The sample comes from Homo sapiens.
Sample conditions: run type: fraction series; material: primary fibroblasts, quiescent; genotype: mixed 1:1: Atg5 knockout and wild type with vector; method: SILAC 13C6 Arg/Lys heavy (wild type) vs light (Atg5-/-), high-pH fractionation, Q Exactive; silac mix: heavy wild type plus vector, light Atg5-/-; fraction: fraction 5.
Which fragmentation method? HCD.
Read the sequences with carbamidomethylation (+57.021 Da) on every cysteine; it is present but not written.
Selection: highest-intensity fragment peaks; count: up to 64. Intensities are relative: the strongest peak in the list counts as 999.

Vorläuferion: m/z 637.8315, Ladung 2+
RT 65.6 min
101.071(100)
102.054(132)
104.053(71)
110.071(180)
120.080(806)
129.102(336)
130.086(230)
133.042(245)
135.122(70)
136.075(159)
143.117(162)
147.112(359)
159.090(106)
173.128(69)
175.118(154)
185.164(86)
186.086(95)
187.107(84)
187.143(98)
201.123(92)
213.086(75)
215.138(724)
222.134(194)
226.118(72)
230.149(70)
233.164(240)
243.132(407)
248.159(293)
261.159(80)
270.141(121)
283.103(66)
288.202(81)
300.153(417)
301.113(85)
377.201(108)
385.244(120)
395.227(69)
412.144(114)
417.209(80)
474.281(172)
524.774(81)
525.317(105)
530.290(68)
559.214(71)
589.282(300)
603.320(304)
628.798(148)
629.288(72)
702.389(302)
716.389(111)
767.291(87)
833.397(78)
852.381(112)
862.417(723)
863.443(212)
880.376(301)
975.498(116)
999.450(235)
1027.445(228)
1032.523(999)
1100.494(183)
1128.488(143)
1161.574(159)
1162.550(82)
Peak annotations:
- y1, 175.118
- y2, 288.202
- y3, 474.281
- y4, 603.320
- y5, 702.389
- y6, 862.417
- y7, 975.498
- y8, 1032.523
- y9, 1161.574
- b2, 243.132
- b3, 300.153
- b4-H2O, 395.227
- a2, 215.138
- immonium E, 102.054
- immonium C(cam), 133.042
- immonium W, 159.090
ID: LEGLCVEWLR - almost certain
Molecular formula: C57H91N15O16S
Measured neutral mass: 1273.648 Da
Order taken from the database: none